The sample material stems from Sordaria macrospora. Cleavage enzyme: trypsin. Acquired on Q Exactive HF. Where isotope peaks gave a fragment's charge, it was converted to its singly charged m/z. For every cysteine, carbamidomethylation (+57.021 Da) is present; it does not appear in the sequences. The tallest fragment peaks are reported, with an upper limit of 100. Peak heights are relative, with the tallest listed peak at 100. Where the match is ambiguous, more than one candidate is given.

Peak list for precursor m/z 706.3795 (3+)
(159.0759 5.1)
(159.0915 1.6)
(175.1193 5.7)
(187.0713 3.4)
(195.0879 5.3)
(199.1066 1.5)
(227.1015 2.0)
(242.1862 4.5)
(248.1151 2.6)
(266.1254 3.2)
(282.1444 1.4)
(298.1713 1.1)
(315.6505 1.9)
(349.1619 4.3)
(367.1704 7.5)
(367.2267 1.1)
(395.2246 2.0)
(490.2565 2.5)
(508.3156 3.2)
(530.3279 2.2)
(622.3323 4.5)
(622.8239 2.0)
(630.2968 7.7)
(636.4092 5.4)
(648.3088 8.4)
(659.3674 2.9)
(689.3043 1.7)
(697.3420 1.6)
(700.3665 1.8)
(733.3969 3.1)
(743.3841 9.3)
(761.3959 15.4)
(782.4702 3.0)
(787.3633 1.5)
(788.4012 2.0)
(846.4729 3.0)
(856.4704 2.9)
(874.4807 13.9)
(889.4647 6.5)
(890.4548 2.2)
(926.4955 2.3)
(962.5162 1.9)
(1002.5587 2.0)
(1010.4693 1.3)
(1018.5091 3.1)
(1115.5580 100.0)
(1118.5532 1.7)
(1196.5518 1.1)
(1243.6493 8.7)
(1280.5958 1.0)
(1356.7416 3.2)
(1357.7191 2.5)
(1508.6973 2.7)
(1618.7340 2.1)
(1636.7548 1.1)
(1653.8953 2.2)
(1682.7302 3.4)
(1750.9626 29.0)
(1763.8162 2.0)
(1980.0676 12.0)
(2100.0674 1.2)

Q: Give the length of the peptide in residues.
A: Length: 19 residues.

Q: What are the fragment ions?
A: y1 +R at 175.1193 | y4 +IIE at 530.3279 | y5 +E at 659.3674 | y7 +TE at 889.4647 | y8 +E at 1018.5091 | y9 +P at 1115.5580 | y10 +K at 1243.6493 | y10^2 at 622.3323 | y11 +L at 1356.7416 | y14 +PSI at 1653.8953 | y15 +P at 1750.9626 | y16^2 +T at 926.4955 | y18 +GA at 1980.0676 | b2 +HG at 195.0879 | b3 +A at 266.1254 | b4 +T at 367.1704 | b7 +PPS at 648.3088 | b8 +I at 761.3959 | b9 +L at 874.4807 | b10 +K at 1002.5587 | b3-H2O at 248.1151 | b4-H2O at 349.1619 | b7-H2O at 630.2968 | b7-H2O^2 at 315.6505 | b8-H2O at 743.3841 | b9-H2O at 856.4704 | a8 at 733.3969 | precursor-H2O^3 at 700.3665 | internal-TP at 199.1066 | internal-PE at 227.1015 | internal-LK at 242.1862 | internal-PPS at 282.1444 | internal-PPSIL at 508.3156 | internal-PPSILK at 636.4092

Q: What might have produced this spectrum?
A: HGATPPSILKPETEEIIER (confidence 0.99)

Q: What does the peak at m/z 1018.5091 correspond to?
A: The peak at m/z 1018.5091 belongs to y8, i.e. the last 8 residues (ETEEIIER), charge 1+.

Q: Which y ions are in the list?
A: y1, y4, y5, y7, y8, y9, y10, y11, y14, y15, y16 and y18.